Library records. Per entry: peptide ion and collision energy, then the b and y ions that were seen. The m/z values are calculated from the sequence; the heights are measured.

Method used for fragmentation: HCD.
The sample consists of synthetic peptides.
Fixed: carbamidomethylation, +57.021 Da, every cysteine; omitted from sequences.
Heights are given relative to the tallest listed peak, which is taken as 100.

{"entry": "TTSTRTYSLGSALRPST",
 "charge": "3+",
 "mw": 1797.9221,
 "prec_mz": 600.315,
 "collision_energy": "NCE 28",
 "ms2": [[120.066, 8, "y1"], [203.103, 33, "b2"], [207.098, 1, "y2"], [287.171, 1, "y5^2+"], [290.135, 1, "b3"], [304.150, 15, "y3"], [322.690, 5, "y6^2+"], [324.669, 1, "b6^2+"], [366.206, 4, "y7^2+"], [394.717, 4, "y8^2+"], [406.201, 2, "b7^2+"], [449.717, 7, "b8^2+"], [451.259, 3, "y9^2+"], [460.251, 23, "y4"], [506.259, 4, "b9^2+"], [534.770, 6, "b10^2+"], [547.283, 4, "b5"], [573.336, 55, "y5"], [578.286, 3, "b11^2+"], [613.804, 1, "b12^2+"], [644.373, 34, "y6"], [648.331, 4, "b6"], [704.881, 2, "y13^2+"], [731.405, 36, "y7"], [748.397, 19, "b14^2+"], [755.405, 9, "y14^2+"], [788.426, 91, "y8"], [798.921, 100, "y15^2+"], [811.394, 8, "b7"], [840.439, 8, "b16^2+"], [849.444, 13, "y16^2+"], [898.427, 33, "b8"], [901.510, 8, "y9"], [988.542, 5, "y10"], [1011.511, 11, "b9"], [1068.532, 8, "b10"], [1155.564, 2, "b11"], [1226.601, 2, "b12"]]}

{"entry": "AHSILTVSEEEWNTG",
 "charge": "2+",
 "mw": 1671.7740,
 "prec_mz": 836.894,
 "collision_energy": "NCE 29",
 "ms2": [[177.087, 29, "y2"], [209.103, 54, "b2"], [291.130, 25, "y3"], [296.135, 29, "b3"], [409.219, 17, "b4"], [522.303, 48, "b5"], [623.351, 37, "b6"], [799.378, 24, "b14^2+"], [938.494, 23, "b9"], [1067.537, 35, "b10"], [1196.579, 100, "b11"], [1382.659, 23, "b12"]]}

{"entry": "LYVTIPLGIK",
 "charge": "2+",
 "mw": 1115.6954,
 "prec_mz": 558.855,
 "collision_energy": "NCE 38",
 "ms2": [[147.113, 5, "y1"], [260.197, 3, "y2"], [264.181, 1, "y5^2+"], [277.155, 37, "b2"], [317.218, 18, "y3"], [320.723, 1, "y6^2+"], [376.223, 2, "b3"], [430.302, 4, "y4"], [477.271, 1, "b4"], [527.355, 100, "y5"], [640.439, 10, "y6"], [741.487, 21, "y7"], [840.555, 23, "y8"], [857.513, 1, "b8"], [1003.619, 3, "y9"]]}

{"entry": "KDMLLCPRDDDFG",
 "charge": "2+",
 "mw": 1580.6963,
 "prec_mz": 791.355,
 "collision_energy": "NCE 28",
 "ms2": [[223.108, 8, "y2"], [244.129, 37, "b2"], [375.170, 24, "b3"], [488.254, 28, "b4"], [565.278, 7, "b9^2+"], [601.338, 29, "b5"], [622.792, 18, "b10^2+"], [680.305, 79, "b11^2+"], [753.839, 19, "b12^2+"], [761.368, 19, "b6"], [821.342, 73, "y7"], [981.373, 100, "y8"], [1094.457, 86, "y9"], [1207.541, 30, "y10"], [1338.582, 31, "y11"], [1359.603, 3, "b11"], [1453.609, 27, "y12"]]}

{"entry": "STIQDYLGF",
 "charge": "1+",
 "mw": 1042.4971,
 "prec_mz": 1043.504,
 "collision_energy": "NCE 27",
 "ms2": [[166.086, 2, "y1"], [189.087, 9, "b2"], [223.108, 4, "y2"], [302.171, 18, "b3"], [336.192, 13, "y3"], [430.230, 33, "b4"], [499.255, 18, "y4"], [545.257, 100, "b5"], [614.282, 4, "y5"], [708.320, 86, "b6"], [742.341, 20, "y6"], [821.404, 40, "b7"], [855.425, 5, "y7"], [878.425, 16, "b8"]]}

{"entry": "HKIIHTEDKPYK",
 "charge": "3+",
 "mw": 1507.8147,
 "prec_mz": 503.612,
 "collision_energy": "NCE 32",
 "ms2": [[147.113, 37, "y1"], [266.161, 30, "b2"], [310.176, 15, "y2"], [315.198, 100, "b5^2+"], [365.722, 20, "b6^2+"], [379.245, 14, "b3"], [390.200, 2, "y6^2+"], [407.229, 50, "y3"], [430.243, 9, "b7^2+"], [440.724, 23, "y7^2+"], [487.756, 27, "b8^2+"], [492.329, 26, "b4"], [509.254, 24, "y8^2+"], [535.324, 25, "y4"], [551.804, 22, "b9^2+"], [565.796, 10, "y9^2+"], [600.330, 10, "b10^2+"], [622.338, 27, "y10^2+"], [629.388, 18, "b5"], [650.351, 17, "y5"], [681.862, 30, "b11^2+"], [686.385, 37, "y11^2+"], [779.393, 19, "y6"], [859.478, 4, "b7"], [880.441, 44, "y7"], [974.505, 7, "b8"], [1017.500, 6, "y8"], [1102.600, 7, "b9"], [1130.584, 2, "y9"]]}

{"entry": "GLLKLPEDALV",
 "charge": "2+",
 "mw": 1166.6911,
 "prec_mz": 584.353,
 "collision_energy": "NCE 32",
 "ms2": [[118.086, 10, "y1"], [171.113, 9, "b2"], [231.170, 31, "y2"], [284.197, 7, "b3"], [412.292, 2, "b4"], [433.753, 5, "b8^2+"], [469.271, 6, "b9^2+"], [525.376, 23, "b5"], [643.330, 9, "y6"], [751.471, 4, "b7"], [756.414, 3, "y7"], [866.498, 37, "b8"], [884.509, 6, "y8"], [937.535, 100, "b9"], [997.593, 5, "y9"], [1050.619, 6, "b10"]]}

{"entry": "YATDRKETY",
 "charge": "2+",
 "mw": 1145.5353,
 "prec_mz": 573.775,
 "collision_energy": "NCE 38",
 "ms2": [[182.081, 59, "y1"], [235.108, 43, "b2"], [283.129, 40, "y2"], [483.238, 17, "b8^2+"], [492.243, 30, "y8^2+"], [696.367, 19, "y5"], [811.394, 34, "y6"], [864.421, 36, "b7"], [912.442, 100, "y7"], [983.479, 98, "y8"]]}

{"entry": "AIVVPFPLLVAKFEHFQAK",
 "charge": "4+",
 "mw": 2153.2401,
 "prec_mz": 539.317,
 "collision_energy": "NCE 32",
 "ms2": [[147.113, 7, "y1"], [185.128, 34, "b2"], [284.197, 24, "b3"], [383.265, 4, "b4"], [493.277, 2, "y4"], [509.961, 26, "y13^3+"], [517.775, 2, "y8^2+"], [553.293, 6, "y9^2+"], [558.984, 6, "y14^3+"], [591.335, 33, "y15^3+"], [602.827, 8, "y10^2+"], [624.357, 11, "y16^3+"], [627.386, 2, "b6"], [630.336, 2, "y5"], [659.369, 14, "y11^2+"], [715.911, 7, "y12^2+"], [759.378, 3, "y6"], [764.438, 100, "y13^2+"], [837.972, 14, "y14^2+"], [886.498, 37, "y15^2+"], [906.447, 6, "y7"], [1034.542, 4, "y8"], [1105.579, 6, "y9"], [1204.647, 2, "y10"]]}

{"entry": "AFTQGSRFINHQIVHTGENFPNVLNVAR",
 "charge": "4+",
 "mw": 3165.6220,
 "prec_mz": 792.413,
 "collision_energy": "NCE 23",
 "ms2": [[175.119, 6, "y1"], [219.113, 4, "b2"], [441.761, 87, "y8^2+"], [459.267, 14, "y4"], [515.296, 10, "y9^2+"], [572.352, 25, "y5"], [613.320, 5, "b16^3+"], [630.318, 6, "b11^2+"], [671.420, 4, "y6"], [675.341, 10, "b18^3+"], [694.347, 9, "b12^2+"], [713.356, 48, "b19^3+"], [715.873, 6, "y13^2+"], [720.375, 4, "y19^3+"], [748.374, 5, "b7"], [750.889, 5, "b13^2+"], [762.379, 100, "b20^3+"], [784.402, 20, "y14^2+"], [785.463, 16, "y7"], [794.729, 7, "b21^3+"], [832.744, 25, "b22^3+"], [865.767, 15, "b23^3+"], [868.953, 7, "b15^2+"], [882.516, 93, "y8"], [890.479, 7, "y16^2+"], [907.144, 6, "y24^3+"], [919.476, 4, "b16^2+"], [954.508, 4, "y17^2+"], [983.513, 13, "y26^3+"], [1029.584, 7, "y9"], [1069.530, 18, "b19^2+"], [1143.064, 39, "b20^2+"]]}

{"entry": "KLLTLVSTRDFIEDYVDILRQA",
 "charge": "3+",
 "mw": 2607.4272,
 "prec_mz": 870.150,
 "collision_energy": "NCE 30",
 "ms2": [[242.186, 16, "b2"], [355.270, 16, "b3"], [374.215, 9, "y3"], [456.318, 9, "b4"], [487.299, 9, "y4"], [564.343, 9, "b10^2+"], [569.402, 7, "b5"], [600.383, 26, "y5"], [637.877, 8, "b11^2+"], [694.419, 13, "b12^2+"], [715.410, 29, "y6"], [758.940, 12, "b13^2+"], [814.478, 17, "y7"], [816.454, 24, "b14^2+"], [897.985, 9, "b15^2+"], [947.520, 8, "b16^2+"], [970.989, 30, "y16^2+"], [977.541, 26, "y8"], [1005.033, 10, "b17^2+"], [1020.523, 54, "y17^2+"], [1061.575, 9, "b18^2+"], [1077.066, 36, "y18^2+"], [1092.568, 9, "y9"], [1127.589, 61, "y19^2+"], [1184.131, 100, "y20^2+"], [1221.611, 10, "y10"], [1240.673, 37, "y21^2+"]]}

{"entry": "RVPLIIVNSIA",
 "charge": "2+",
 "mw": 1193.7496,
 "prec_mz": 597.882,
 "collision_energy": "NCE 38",
 "ms2": [[203.139, 10, "y2"], [256.177, 5, "b2"], [290.171, 1, "y3"], [290.202, 5, "b5^2+"], [346.745, 14, "b6^2+"], [396.279, 6, "b7^2+"], [466.314, 16, "b4"], [496.816, 8, "b9^2+"], [579.398, 72, "b5"], [692.482, 100, "b6"], [791.550, 37, "b7"], [905.593, 16, "b8"], [992.625, 28, "b9"]]}